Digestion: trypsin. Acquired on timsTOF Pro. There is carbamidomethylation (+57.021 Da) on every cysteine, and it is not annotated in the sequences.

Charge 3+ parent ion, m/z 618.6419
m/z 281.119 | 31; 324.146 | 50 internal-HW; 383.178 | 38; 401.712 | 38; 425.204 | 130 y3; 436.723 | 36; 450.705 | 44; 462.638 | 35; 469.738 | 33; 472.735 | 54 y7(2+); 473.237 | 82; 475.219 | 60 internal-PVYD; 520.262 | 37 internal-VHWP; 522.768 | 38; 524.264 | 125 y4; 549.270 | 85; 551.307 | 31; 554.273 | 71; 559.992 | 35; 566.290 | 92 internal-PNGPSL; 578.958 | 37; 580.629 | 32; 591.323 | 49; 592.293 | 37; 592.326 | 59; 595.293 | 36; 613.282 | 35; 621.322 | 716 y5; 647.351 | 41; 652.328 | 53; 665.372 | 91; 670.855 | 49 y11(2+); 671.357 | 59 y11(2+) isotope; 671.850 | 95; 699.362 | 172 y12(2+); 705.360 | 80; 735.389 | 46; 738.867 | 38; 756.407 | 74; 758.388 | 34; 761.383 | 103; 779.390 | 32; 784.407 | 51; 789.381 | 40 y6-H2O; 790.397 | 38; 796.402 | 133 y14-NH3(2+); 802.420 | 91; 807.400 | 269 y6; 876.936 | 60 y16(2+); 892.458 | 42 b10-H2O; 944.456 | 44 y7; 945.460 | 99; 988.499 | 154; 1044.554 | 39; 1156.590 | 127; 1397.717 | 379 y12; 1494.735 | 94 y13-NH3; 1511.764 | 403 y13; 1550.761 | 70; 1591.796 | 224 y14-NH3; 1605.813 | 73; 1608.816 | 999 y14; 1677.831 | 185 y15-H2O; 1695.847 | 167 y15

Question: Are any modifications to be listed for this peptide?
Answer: No, nothing to report.

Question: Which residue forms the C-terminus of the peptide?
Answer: That is lysine (K).

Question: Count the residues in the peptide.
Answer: Its length is 17 residues.

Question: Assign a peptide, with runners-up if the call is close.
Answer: TGSPNGPSLVHWPVYDK
Match confidence: 0.99

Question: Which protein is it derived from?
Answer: Carboxylic ester hydrolase (A0A8C1XVN8, Cyprinus carpio), residues 494 to 510 (other genes whose proteins hold it: 2).

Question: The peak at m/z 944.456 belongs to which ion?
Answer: The peak at m/z 944.456 is y7: the last 7 residues (HWPVYDK), charge 1+.

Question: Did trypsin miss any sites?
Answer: It has none.